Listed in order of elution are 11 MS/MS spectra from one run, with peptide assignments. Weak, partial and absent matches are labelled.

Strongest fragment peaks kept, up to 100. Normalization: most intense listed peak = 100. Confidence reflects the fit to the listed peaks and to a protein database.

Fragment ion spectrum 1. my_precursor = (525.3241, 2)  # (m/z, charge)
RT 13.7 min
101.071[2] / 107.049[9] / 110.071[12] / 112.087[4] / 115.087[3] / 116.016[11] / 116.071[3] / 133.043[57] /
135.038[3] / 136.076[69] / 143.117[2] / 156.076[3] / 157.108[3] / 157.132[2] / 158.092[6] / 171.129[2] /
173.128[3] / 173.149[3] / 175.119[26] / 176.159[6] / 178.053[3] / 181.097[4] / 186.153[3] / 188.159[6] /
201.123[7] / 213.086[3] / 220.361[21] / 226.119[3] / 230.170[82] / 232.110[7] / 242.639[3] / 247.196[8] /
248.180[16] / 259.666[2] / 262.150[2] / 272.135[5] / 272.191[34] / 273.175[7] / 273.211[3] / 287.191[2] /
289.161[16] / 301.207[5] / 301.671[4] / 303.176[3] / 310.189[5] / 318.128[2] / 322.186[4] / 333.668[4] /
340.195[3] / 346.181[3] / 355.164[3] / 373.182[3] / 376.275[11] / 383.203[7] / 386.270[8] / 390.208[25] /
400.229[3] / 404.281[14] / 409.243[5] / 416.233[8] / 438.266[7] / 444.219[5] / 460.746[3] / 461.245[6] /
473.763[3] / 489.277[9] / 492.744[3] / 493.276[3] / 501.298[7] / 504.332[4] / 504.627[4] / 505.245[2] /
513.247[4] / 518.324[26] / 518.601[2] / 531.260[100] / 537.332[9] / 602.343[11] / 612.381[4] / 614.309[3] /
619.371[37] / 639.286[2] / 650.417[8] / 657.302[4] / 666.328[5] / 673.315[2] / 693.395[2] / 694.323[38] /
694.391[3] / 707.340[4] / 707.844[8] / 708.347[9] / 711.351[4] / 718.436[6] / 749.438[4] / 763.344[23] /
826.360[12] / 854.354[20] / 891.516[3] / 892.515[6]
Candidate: (tmt)-AHVLPGAR
Estimated probability: 0.75
Identified fragments:
110.071  imm. H
112.087  imm. R-NH3
157.108  y1-H2O
158.092  y1-NH3
175.119  y1
230.170  whole tag
273.211  a1
301.207  b1
303.176  y3
383.203  y4-NH3
400.229  y4
438.266  b2
537.332  b3
612.381  y6
650.417  b4
749.438  y7

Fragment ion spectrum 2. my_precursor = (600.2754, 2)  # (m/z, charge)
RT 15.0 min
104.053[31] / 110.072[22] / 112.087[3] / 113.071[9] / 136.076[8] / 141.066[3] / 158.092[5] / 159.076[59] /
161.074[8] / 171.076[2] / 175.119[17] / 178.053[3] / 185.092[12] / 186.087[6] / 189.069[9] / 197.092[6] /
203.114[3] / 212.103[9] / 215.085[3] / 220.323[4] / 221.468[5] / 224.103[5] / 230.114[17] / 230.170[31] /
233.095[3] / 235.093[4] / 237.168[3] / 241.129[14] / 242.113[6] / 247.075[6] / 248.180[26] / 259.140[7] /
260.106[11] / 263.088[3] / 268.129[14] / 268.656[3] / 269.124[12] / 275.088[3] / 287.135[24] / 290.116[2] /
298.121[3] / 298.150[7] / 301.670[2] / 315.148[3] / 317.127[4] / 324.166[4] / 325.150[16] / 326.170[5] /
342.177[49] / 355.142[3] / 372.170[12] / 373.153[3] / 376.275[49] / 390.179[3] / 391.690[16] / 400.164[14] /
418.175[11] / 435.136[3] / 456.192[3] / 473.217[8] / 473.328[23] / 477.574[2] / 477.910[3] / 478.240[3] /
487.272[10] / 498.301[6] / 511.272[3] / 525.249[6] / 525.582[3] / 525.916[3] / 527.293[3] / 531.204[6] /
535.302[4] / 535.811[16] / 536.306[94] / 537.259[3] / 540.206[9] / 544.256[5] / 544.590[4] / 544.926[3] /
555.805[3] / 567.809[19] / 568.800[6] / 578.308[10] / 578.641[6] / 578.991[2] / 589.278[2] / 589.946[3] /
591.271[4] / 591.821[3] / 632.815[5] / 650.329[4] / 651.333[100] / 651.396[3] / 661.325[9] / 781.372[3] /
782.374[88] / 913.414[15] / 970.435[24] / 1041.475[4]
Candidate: TGAGMMDC(cam)K(tmt)
Estimated probability: 0.99
Identified fragments:
104.053  imm. M
141.066  b2-H2O
159.076  b2
161.074  internal GM-CO
186.087  internal GAG
189.069  internal GM
212.103  b3-H2O
230.114  b3
230.170  whole tag
235.093  internal MM-CO
247.075  internal MD
259.140  a4
260.106  internal AGM
263.088  internal MM
269.124  b4-H2O
287.135  b4
317.127  internal GAGM
376.275  y1
390.179  a5
391.690  y4^2
400.164  b5-H2O
418.175  b5
435.136  internal GMMD
531.204  b6-H2O
536.306  y2
591.271  precursor-H2O^2
651.333  y3
782.374  y4
913.414  y5
970.435  y6
1041.475  y7

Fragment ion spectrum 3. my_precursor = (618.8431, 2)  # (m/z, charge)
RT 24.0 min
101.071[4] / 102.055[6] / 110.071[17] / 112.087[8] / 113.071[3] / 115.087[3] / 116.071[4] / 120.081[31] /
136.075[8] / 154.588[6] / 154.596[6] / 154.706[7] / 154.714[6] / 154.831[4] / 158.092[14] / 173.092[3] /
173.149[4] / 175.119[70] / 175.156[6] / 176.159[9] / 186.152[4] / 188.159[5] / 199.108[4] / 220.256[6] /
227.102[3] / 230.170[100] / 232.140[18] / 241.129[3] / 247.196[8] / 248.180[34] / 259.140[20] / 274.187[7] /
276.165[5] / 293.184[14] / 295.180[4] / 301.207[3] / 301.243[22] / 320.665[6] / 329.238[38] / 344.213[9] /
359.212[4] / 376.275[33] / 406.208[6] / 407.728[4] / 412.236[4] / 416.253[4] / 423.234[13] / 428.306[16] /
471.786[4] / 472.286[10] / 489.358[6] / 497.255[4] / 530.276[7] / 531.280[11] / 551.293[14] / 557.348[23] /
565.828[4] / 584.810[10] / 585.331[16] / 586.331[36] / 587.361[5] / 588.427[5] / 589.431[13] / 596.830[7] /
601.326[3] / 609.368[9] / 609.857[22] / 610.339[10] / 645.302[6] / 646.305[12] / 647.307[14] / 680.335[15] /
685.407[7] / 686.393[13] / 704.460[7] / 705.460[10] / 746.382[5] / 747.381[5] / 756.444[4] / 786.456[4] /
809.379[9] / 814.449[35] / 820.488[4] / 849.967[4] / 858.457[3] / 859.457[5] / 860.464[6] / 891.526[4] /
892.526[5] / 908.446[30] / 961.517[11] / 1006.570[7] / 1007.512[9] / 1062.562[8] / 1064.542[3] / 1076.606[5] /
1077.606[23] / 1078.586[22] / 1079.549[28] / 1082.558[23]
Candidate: (tmt)-VVEQ(deam)QFTR
Estimated probability: 0.90
Alternatives: (tmt)-VVEQQ(deam)FTR (0.10)
The peaks do not settle the modification site.
Identified fragments (first sequence):
101.071  imm. Q
102.055  imm. E
112.087  imm. R-NH3
120.081  imm. F
158.092  y1-NH3
175.119  y1
230.170  whole tag
259.140  y2-NH3
276.165  y2
301.243  a1
329.238  b1
406.208  y3-NH3
423.234  y3
428.306  b2
551.293  y4
557.348  b3
680.335  y5
686.393  b4
786.456  a5
809.379  y6
814.449  b5
908.446  y7
961.517  b6
1062.562  b7

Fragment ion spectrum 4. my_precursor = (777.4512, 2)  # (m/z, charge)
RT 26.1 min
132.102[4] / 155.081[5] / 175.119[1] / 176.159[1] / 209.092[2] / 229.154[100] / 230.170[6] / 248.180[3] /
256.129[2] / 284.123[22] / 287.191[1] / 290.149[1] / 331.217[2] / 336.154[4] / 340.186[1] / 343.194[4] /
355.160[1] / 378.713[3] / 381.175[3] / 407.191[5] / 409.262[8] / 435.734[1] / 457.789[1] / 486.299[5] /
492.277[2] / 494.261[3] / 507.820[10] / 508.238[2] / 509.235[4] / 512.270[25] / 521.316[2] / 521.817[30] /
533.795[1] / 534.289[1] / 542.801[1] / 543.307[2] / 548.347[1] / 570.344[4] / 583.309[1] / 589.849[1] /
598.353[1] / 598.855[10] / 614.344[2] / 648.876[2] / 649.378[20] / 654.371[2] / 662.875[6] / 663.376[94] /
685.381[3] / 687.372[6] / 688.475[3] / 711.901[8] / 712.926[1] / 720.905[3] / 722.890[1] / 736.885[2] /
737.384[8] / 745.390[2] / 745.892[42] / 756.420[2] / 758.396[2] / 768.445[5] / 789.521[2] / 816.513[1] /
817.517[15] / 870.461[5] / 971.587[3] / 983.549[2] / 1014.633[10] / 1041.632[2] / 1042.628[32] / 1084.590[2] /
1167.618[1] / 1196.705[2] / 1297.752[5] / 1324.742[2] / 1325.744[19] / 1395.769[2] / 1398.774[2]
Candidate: (tmt)-TK(tmt)EPGAPGEPL
Estimated probability: 0.99
Identified fragments:
132.102  y1
155.081  internal PG
229.154  y2
230.170  whole tag
284.123  internal EPG
331.217  b1
340.186  y3-H2O
355.160  internal EPGA
381.175  internal PGEP
486.299  b5^2
494.261  y5-H2O
509.235  internal PGAPGE
512.270  y5
521.817  b6^2
570.344  b7^2
583.309  y6
589.849  b8-H2O^2
598.855  b8^2
654.371  b9-H2O^2
663.376  b9^2
688.475  b2
711.901  b10^2
737.384  y8
768.445  precursor-H2O^2
789.521  a3
817.517  b3
971.587  b5
1014.633  a6
1042.628  b6
1196.705  b8
1297.752  a9
1325.744  b9

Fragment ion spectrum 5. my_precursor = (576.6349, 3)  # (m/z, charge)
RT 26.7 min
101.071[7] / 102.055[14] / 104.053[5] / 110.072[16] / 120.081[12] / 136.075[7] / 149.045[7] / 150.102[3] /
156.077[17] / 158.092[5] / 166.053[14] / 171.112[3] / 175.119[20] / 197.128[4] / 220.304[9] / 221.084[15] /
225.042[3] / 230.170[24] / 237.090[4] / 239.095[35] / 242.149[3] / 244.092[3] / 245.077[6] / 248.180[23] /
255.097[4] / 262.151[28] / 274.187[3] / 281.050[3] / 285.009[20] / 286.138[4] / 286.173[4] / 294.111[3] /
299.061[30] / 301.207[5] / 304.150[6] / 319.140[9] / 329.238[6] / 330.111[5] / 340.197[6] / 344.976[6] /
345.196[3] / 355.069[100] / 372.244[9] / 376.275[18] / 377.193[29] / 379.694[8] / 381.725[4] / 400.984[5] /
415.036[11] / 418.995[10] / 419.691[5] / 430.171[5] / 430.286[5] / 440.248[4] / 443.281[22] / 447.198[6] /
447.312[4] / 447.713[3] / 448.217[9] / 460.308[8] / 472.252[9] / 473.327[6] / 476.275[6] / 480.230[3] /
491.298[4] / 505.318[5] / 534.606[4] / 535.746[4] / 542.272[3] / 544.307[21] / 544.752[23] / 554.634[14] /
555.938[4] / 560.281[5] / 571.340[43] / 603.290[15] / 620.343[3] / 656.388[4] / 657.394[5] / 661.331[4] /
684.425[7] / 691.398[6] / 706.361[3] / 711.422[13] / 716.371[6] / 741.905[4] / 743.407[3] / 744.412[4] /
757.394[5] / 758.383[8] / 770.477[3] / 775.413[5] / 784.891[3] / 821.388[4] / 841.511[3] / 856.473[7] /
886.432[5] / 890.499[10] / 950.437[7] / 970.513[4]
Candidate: (tmt)-AAAQLGDNPTIQYH
Estimated probability: 0.99
Identified fragments:
101.071  imm. Q
110.072  imm. H
136.075  imm. Y
156.077  y1
230.170  whole tag
301.207  b1
319.140  y2
372.244  b2
379.694  y6^2
430.171  y3-NH3
443.281  b3
447.198  y3
542.272  y4-H2O
560.281  y4
571.340  b4
661.331  y5
684.425  b5
758.383  y6
856.473  b7
970.513  b8

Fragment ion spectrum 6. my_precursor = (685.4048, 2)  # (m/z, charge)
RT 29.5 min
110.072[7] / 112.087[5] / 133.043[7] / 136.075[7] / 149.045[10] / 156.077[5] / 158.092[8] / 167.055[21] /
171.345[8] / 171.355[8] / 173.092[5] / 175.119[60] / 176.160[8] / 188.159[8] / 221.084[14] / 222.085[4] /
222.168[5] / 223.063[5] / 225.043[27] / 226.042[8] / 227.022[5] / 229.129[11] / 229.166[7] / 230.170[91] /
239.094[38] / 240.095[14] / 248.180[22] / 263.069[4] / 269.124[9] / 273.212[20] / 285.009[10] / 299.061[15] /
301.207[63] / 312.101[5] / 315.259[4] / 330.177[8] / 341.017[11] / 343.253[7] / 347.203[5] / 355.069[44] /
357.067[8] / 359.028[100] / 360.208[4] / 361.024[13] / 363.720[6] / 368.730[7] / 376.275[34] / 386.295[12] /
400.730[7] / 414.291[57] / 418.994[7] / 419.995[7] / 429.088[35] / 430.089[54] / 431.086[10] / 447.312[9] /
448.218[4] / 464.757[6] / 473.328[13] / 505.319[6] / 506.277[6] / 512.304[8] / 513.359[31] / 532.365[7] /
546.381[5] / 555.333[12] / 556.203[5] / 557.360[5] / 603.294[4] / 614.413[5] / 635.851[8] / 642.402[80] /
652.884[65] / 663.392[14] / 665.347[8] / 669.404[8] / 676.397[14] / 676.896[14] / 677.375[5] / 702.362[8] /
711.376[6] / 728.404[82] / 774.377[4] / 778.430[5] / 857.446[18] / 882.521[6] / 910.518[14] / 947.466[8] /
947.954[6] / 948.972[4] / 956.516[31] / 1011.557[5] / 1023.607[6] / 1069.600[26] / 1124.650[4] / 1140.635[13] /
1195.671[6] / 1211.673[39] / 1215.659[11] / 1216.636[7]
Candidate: (tmt)-AIVEPGNLTAR
Estimated probability: 0.99
Identified fragments:
112.087  imm. R-NH3
158.092  y1-NH3
175.119  y1
229.129  y2-NH3
230.170  whole tag
269.124  internal PGN
273.212  a1
301.207  b1
330.177  y3-NH3
347.203  y3
386.295  a2
414.291  b2
513.359  b3
642.402  b4
676.397  precursor-H2O^2
676.896  precursor-NH3^2
711.376  y7-NH3
728.404  y7
857.446  y8
882.521  a7
910.518  b7
956.516  y9
1023.607  b8
1069.600  y10
1124.650  b9

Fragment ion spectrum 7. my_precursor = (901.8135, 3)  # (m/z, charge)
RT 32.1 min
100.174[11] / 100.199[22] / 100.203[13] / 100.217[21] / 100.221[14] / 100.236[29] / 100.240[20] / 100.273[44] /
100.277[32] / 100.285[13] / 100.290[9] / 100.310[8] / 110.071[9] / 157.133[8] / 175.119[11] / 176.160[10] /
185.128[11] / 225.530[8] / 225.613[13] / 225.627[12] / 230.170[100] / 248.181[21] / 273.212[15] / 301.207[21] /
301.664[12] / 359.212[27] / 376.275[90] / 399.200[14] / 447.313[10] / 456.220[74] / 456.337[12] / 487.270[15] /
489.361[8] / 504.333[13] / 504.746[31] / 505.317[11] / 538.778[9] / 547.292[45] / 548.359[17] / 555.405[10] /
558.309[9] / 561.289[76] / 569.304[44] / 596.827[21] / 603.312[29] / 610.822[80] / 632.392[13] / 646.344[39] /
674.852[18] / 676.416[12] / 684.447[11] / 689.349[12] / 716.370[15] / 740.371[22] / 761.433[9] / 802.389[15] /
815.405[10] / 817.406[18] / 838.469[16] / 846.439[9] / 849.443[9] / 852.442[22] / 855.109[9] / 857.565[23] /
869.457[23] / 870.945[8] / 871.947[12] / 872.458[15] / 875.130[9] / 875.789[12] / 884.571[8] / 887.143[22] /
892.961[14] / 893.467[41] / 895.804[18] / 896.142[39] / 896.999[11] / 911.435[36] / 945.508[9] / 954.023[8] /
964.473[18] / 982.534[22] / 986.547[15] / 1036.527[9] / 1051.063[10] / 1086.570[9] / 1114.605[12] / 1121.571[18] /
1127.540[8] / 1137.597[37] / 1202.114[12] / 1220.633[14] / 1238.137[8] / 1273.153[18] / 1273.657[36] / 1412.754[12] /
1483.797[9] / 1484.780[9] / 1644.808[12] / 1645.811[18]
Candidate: unassigned

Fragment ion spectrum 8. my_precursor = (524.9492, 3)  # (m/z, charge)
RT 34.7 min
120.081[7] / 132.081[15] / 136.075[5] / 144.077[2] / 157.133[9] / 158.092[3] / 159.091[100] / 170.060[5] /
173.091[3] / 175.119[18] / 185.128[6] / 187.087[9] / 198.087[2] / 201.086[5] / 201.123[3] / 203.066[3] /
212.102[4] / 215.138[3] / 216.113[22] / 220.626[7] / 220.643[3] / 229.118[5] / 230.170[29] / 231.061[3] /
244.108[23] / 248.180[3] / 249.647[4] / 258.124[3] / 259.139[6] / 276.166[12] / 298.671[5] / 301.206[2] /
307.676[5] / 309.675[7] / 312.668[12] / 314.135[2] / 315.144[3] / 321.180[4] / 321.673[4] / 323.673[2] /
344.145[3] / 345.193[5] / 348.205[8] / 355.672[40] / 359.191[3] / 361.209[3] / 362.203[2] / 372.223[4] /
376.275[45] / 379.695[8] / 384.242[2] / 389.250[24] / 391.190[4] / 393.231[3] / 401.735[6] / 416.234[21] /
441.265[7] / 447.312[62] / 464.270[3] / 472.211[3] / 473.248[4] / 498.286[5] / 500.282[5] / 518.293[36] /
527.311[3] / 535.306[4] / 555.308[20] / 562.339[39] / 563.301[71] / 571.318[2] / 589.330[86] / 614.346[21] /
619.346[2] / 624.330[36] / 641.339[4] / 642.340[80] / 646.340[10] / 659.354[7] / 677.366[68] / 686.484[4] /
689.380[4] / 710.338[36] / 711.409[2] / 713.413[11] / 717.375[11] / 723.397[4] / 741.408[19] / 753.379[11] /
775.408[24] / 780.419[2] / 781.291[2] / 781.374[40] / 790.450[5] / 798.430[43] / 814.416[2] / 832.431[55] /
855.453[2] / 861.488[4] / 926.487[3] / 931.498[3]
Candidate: (tmt)-PGGGGSVGWAELTR
Estimated probability: 0.99
Identified fragments:
158.092  y1-NH3
159.091  imm. W
173.091  internal AE-CO
175.119  y1
201.086  internal AE
215.138  internal LT
216.113  internal GW-CO
230.170  whole tag
244.108  internal GW
258.124  internal WA
259.139  y2-NH3
276.166  y2
315.144  internal GWA
372.223  y3-NH3
379.695  y6-NH3^2
384.242  b2
389.250  y3
441.265  b3
498.286  b4
500.282  y4-H2O
518.293  y4
527.311  a5
555.308  b5
571.318  y5-H2O
589.330  y5
614.346  a6
624.330  b6-H2O
642.340  b6
713.413  a7
723.397  b7-H2O
741.408  b7
775.408  y6
780.419  b8-H2O
798.430  b8
814.416  y7-H2O
832.431  y7
931.498  y8

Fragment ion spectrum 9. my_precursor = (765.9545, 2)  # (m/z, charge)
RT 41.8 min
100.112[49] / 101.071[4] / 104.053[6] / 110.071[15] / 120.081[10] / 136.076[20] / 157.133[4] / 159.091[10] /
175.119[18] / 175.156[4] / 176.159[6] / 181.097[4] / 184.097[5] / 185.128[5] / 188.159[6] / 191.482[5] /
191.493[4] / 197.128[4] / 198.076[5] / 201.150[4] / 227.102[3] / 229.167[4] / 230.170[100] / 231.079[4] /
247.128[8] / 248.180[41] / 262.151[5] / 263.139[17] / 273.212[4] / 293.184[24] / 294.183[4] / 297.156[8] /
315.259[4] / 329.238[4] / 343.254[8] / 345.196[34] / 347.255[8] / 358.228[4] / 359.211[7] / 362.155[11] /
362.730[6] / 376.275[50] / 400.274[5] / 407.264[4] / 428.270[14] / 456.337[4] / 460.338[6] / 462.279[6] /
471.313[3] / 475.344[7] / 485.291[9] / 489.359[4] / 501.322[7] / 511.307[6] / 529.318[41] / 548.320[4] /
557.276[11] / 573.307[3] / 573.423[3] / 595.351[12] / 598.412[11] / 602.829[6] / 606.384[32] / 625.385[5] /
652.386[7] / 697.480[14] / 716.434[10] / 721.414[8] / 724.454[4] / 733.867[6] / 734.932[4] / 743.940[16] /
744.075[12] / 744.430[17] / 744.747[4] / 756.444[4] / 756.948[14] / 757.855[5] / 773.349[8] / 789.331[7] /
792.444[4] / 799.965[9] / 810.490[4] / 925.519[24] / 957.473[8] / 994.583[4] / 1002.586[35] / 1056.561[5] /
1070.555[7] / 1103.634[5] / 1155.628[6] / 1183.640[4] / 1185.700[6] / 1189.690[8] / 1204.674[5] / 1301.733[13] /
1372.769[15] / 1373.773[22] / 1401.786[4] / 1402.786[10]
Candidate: (tmt)-PTTPLADMVK(tmt)
Estimated probability: 0.99
Identified fragments:
104.053  imm. M
230.170  whole tag
376.275  y1
400.274  a2
428.270  b2
475.344  y2
501.322  a3
511.307  b3-H2O
529.318  b3
606.384  y3
721.414  y4
756.948  precursor-H2O^2
792.444  y5
810.490  b6
925.519  b7
1002.586  y7
1056.561  b8
1103.634  y8
1155.628  b9
1204.674  y9

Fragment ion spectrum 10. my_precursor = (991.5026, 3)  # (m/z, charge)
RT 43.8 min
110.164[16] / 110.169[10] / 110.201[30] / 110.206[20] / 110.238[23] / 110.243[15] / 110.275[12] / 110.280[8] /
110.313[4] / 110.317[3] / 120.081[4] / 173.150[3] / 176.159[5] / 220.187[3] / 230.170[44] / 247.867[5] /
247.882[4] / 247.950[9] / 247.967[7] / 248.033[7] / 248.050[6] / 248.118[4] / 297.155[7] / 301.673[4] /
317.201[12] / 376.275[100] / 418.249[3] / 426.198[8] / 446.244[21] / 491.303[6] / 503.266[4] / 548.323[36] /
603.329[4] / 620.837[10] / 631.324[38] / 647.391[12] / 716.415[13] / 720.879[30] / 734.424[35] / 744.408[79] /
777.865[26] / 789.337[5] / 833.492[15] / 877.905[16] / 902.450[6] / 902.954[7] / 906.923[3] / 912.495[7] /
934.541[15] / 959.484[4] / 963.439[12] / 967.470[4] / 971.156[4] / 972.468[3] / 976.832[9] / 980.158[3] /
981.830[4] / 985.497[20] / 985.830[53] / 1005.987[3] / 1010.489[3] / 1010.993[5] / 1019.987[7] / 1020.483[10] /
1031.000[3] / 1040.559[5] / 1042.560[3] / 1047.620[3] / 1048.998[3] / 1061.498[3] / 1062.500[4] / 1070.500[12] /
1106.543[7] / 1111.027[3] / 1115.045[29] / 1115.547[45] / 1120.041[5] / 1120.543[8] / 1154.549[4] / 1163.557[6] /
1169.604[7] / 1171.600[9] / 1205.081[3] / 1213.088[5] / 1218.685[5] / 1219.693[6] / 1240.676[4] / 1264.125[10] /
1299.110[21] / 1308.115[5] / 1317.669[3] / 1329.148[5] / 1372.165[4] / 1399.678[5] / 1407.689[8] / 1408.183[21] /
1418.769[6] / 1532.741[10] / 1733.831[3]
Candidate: not identified

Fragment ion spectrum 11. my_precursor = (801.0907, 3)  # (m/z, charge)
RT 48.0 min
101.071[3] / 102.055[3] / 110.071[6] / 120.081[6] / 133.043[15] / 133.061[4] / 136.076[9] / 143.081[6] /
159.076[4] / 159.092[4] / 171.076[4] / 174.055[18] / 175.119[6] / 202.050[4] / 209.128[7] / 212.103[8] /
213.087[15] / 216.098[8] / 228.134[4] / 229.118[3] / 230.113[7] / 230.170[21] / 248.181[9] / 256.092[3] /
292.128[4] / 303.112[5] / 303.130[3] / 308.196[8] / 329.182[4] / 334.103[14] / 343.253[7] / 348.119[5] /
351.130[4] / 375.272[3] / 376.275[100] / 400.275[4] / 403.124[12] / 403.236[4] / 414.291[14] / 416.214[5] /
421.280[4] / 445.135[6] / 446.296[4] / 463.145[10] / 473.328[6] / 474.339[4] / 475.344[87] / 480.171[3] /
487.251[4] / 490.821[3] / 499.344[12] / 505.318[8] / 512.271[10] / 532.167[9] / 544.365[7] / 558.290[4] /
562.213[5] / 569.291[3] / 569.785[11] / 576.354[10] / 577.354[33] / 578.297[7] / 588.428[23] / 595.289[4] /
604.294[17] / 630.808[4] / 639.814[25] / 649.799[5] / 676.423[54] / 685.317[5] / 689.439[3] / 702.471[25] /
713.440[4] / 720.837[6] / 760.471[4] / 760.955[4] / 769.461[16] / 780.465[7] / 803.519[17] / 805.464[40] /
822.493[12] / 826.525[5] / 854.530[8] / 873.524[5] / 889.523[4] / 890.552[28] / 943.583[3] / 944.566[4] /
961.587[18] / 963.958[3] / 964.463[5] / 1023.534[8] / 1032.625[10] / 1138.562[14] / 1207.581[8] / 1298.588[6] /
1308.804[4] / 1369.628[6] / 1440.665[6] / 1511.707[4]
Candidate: (tmt)-LAYVEW(diox)DC(cam)AAASTNLVK(tmt)
Estimated probability: 0.90
Identified fragments:
102.055  imm. E
133.043  imm. C(cam)
136.076  imm. Y
143.081  internal AA
159.076  internal AS
159.092  imm. W
212.103  internal AAS-H2O
216.098  internal TN
228.134  internal NL
229.118  internal VE
230.113  internal AAS
230.170  whole tag
303.112  internal C(cam)AA
303.130  internal STN
329.182  internal TNL
334.103  internal W(diox)D
343.253  b1
348.119  internal EW(diox)
376.275  y1
414.291  b2
416.214  internal STNL
445.135  internal EW(diox)D-H2O
463.145  internal EW(diox)D
475.344  y2
562.213  internal VEW(diox)D
577.354  b3
588.428  y3
676.423  b4
702.471  y4
803.519  y5
805.464  b5
873.524  y6-NH3
890.552  y6
943.583  y7-H2O
944.566  y7-NH3
961.587  y7
1023.534  b6
1032.625  y8
1138.562  b7
1298.588  b8
1369.628  b9
1440.665  b10
1511.707  b11

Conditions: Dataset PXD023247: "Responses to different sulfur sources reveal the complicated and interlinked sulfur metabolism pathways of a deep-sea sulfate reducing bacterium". The sample was prepared from Oceanidesulfovibrio marinus. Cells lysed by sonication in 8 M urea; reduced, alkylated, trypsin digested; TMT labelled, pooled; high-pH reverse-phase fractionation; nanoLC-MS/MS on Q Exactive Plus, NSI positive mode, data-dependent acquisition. Sample conditions: run type: fraction series; strain: CS1; material: cells. Proteins were subjected to digestion with trypsin. The instrument was Q Exactive Plus, and the fragmentation method was HCD.